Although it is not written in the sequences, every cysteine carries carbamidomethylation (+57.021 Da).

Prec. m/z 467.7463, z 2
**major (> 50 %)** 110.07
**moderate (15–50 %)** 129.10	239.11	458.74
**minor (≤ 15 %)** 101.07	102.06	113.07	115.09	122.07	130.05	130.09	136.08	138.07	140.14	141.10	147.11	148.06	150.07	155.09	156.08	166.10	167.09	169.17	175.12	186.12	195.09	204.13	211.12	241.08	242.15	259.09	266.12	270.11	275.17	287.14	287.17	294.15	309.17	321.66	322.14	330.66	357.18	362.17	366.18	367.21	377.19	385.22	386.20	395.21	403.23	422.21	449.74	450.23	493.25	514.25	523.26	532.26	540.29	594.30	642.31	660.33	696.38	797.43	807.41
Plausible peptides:
* HTGVHQAGK 99%
Modifications: none
Chemical formula: C39H63N15O12
Cleavages seen: 7 of 8
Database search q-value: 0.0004
Protein's organism: Homo sapiens
Measured neutral mass: 933.478 Da
Termini: one end was not made by the enzyme
Order taken from the database: G3-V4
Explained peaks: 147.11: y1; 204.13: y2; 275.17: y3; 403.23: y4; 540.29: y5; 696.38: y7; 797.43: y8; 239.11: b2; 395.21: b4; 532.26: b5; 330.66: b6++; 366.18: b7++; 129.10: y1-H2O; 130.09: y1-NH3; 186.12: y2-H2O; 385.22: y4-H2O; 386.20: y4-NH3; 523.26: y5-NH3; 377.19: b4-H2O; 514.25: b5-H2O; 642.31: b6-H2O; 321.66: b6-H2O++; 357.18: b7-H2O++; 211.12: a2; 367.21: a4; 458.74: p-H2O++; 294.15: int GVH; 422.21: int GVHQ; 101.07: imm Q; 110.07: imm H

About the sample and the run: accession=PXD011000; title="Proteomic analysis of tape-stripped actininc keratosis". Organism of origin: Homo sapiens. Recorded for this sample: material: skin stratum corneum (tape strip); clinical group: actinic keratosis lesion. Cleaved with trypsin. Acquired on Q Exactive with HCD.